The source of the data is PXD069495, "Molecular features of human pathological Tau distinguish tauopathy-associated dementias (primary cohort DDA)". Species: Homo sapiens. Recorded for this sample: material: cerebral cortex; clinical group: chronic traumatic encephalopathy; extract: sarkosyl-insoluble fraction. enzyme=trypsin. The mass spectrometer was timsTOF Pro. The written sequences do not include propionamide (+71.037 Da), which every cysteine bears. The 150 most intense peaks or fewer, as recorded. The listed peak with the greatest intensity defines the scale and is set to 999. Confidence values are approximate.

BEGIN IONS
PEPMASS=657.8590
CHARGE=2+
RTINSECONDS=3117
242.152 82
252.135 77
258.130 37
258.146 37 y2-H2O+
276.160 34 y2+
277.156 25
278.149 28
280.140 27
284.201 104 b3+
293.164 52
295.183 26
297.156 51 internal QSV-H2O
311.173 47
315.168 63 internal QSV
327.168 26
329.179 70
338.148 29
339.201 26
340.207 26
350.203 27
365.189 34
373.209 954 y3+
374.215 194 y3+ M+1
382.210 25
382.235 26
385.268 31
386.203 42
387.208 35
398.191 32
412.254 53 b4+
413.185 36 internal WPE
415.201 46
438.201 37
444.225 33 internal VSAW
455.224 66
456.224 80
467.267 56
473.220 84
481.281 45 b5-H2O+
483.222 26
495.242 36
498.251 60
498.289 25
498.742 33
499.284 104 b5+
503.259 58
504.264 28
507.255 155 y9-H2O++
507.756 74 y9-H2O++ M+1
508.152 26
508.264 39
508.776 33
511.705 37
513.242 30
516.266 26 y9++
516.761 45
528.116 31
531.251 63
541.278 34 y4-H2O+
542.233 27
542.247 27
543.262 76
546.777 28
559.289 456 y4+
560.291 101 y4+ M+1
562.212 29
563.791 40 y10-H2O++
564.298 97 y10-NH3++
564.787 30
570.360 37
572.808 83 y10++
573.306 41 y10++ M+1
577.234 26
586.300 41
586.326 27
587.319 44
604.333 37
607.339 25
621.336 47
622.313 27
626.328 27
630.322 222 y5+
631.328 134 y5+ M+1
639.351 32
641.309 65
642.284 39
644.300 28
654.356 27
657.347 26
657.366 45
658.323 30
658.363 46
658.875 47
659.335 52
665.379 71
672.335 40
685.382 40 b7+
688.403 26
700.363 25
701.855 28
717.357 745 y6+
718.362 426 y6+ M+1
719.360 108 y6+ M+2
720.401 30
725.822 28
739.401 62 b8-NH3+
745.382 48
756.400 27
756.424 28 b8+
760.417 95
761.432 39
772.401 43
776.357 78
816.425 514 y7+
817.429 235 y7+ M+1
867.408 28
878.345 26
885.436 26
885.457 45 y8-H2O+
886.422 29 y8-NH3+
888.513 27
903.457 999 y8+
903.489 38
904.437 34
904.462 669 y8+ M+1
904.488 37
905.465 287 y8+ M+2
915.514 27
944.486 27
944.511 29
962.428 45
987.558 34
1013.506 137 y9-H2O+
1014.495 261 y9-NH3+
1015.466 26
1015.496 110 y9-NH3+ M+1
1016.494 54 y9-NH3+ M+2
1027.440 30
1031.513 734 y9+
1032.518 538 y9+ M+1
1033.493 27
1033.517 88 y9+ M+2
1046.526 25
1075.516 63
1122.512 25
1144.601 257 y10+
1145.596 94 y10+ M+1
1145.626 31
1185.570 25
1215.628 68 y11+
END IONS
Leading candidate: VAIQSVSAWPEK
Probability: 0.99
Mods: none; Molecular formula: C60H95N15O18; Monoisotopic mass: 1313.6980 Da; Matched intensity: 71%; Protein's organism: Homo sapiens; Order not fixed by the main ion series: E11-K12